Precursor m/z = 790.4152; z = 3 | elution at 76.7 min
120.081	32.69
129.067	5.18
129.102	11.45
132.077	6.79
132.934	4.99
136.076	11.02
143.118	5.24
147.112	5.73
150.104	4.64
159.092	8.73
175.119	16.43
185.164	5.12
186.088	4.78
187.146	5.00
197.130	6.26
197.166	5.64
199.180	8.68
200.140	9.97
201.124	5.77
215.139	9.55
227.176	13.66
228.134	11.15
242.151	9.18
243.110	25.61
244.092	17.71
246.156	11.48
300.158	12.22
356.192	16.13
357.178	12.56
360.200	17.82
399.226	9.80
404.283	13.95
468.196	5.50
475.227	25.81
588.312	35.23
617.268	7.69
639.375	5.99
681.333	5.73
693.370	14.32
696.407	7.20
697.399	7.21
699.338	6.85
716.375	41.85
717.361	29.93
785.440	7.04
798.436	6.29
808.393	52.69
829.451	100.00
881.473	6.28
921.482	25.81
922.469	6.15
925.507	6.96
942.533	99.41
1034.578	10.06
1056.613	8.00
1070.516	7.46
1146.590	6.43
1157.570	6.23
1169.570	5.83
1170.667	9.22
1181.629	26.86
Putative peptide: N(+0.98)QILNLTTDNAN(+0.98)ILLQIDNAR (very low) or N(+0.98)QILNLTTDN(+0.98)ANILLQIDNAR (very low) or NQ(+0.98)ILNLTTDNAN(+0.98)ILLQIDNAR (very low) or NQILN(+0.98)LTTDNAN(+0.98)ILLQIDNAR (very low)
Localization is not certain.
Precursor neutral mass: 2368.224 Da
Labelled peaks, taking the likeliest candidate:
- y1, 175.119
- int NA, 186.088
- int LT-CO, 187.146
- int LT-H2O, 197.130
- int IL-CO, 199.180
- int LN-CO, 200.140
- int LT, 215.139
- int IL, 227.176
- int LN, 228.134
- int QI, 242.151
- b2, 244.092
- y2, 246.156
- int AN(+0.98)I, 300.158
- b3, 357.178
- y3, 360.200
- y4, 475.227
- y5, 588.312
- b6, 697.399
- y6-NH3, 699.338
- y6, 716.375
- b7, 798.436
- y7, 829.451
- b8-H2O, 881.473
- y8-NH3, 925.507
- y8, 942.533
- y10, 1170.667

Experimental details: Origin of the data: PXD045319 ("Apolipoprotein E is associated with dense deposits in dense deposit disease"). Origin (species): Homo sapiens. The study compares the glomerular proteome of two forms of C3 glomerulopathy, dense deposit disease and C3 glomerulonephritis, to explain why deposits appear dense only in dense deposit disease. Glomeruli were laser-microdissected from kidney biopsies of patient cases and controls and analysed by label-free LC-MS/MS. Sample conditions: material: laser-microdissected glomeruli (FFPE kidney biopsy). Protease used: trypsin.